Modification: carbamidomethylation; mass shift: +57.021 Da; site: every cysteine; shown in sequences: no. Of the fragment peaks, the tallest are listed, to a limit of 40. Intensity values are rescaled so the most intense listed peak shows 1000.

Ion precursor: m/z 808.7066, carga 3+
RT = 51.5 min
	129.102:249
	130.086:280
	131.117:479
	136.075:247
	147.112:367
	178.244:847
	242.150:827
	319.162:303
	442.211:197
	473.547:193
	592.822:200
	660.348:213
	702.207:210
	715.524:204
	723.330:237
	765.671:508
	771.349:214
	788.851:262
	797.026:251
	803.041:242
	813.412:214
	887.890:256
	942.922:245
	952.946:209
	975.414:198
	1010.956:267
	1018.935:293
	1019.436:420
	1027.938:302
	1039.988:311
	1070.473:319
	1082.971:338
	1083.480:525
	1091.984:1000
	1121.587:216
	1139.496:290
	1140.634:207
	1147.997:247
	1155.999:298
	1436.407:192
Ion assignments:
147.11 y1
319.16 y3
723.33 y14^2
788.85 y15^2
952.95 y18^2
1091.98 y20^2
1156.00 y21^2
242.15 b2
129.10 y1-H2O
130.09 y1-NH3
887.89 y17-NH3^2
1082.97 y20-H2O^2
1083.48 y20-NH3^2
1019.44 b9-NH3
136.08 imm(Y)
Candidate: IQYDLNTMGTQGLGALVYEGDK plus a calcium ion in place of two protons (+37.947 Da), site not determined
ID confidence: speculative, 35%
Alternatives: another sequence or form (fair, 65%)
Observed mass: 2423.098 Da

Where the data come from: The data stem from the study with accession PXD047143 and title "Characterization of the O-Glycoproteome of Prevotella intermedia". The biological source of the sample is Prevotella intermedia ATCC 25611 = DSM 20706. Experimental condition: strain: ATCC 25611. The peptides come from proteins digested with trypsin. Which instrument? Orbitrap Fusion Lumos.